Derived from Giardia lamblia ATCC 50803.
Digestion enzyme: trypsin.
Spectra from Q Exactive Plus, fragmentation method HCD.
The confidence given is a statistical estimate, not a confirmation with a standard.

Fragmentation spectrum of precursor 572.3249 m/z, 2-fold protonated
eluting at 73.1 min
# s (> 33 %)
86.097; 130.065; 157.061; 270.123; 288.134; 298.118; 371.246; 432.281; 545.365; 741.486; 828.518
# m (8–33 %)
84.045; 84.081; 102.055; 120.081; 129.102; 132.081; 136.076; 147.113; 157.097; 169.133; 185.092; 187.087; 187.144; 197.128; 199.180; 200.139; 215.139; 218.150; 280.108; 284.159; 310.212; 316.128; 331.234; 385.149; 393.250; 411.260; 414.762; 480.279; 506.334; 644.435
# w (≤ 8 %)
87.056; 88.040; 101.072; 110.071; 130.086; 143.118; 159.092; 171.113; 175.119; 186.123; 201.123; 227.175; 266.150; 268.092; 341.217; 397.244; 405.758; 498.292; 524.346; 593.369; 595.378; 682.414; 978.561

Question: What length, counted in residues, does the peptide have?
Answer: Residues: 10.

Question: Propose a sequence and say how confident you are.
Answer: EWSPVLTIAK
Confidence: secure, 99%

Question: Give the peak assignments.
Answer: 147.113 -> y1, 218.150 -> y2, 331.234 -> y3, 432.281 -> y4, 545.365 -> y5, 644.435 -> y6, 741.486 -> y7, 371.246 -> y7++, 828.518 -> y8, 414.762 -> y8++, 316.128 -> b2, 129.102 -> y1-H2O, 130.086 -> y1-NH3, 200.139 -> y2-H2O, 201.123 -> y2-NH3, 405.758 -> y8-H2O++, 298.118 -> b2-H2O, 385.149 -> b3-H2O, 102.055 -> a1, 288.134 -> a2, 157.097 -> int SP-CO, 169.133 -> int PV-CO, 185.092 -> int SP, 187.144 -> int LT-CO, 197.128 -> int PV, 215.139 -> int LT, 266.150 -> int SPV-H2O, 284.159 -> int SPV, 310.212 -> int PVL, 397.244 -> int SPVL, 411.260 -> int PVLT, 524.346 -> int PVLTI, 595.378 -> int PVLTIA, 84.045 -> Imm-E-H2O, 84.081 -> Imm-K-NH3, 86.097 -> Imm-L/I, 159.092 -> Imm-W

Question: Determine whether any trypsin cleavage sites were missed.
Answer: No missed sites.

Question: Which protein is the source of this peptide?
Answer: Ubiquitin-conjugating enzyme E2 (GL50803_0015252, A0A644F7I8, Giardia intestinalis), residues 109 to 118.

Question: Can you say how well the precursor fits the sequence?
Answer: Since the calculated m/z is 572.3241, the error works out to +1.5 ppm.

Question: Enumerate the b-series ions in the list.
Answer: b2.